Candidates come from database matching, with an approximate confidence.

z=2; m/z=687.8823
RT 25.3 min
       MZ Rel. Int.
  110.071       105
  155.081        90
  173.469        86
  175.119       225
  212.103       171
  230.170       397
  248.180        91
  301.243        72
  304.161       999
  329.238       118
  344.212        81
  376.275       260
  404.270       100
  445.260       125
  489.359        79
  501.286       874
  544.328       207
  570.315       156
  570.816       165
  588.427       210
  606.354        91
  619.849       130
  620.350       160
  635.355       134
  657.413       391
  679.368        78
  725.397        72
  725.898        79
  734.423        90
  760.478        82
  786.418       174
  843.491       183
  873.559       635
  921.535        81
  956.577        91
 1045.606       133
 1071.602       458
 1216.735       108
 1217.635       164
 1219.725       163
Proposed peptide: (+229.16)-NTVLWIDER, 0.99
Chemical formula: C59[13C]4H100N15[15N]O18
Monoisotopic mass: 1373.7506 Da
Backbone bonds with an ion: 8 of 8
Neutral mass: 1373.750 Da
Residues the ladder does not order: none
Explained peaks: [(175.119, "y1"), (304.161, "y2"), (344.212, "b1"), (445.260, "b2"), (544.328, "b3"), (657.413, "b4"), (843.491, "b5"), (956.577, "b6"), (1071.602, "b7"), (679.368, "precursor-NH3++"), (230.170, "tag ion")]

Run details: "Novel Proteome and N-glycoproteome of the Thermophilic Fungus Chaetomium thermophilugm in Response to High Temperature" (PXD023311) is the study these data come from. This one is from Thermochaetoides thermophila. Experimental condition: strain: CGMCC 3.17990; material: mycelium; medium: CCM medium; time: 3 days growth; temperature: 30, 50 and 55 °C mixed in one TMT set; fraction: 17. The sample was digested using trypsin. Recorded with HCD fragmentation (instrument: Q Exactive Plus).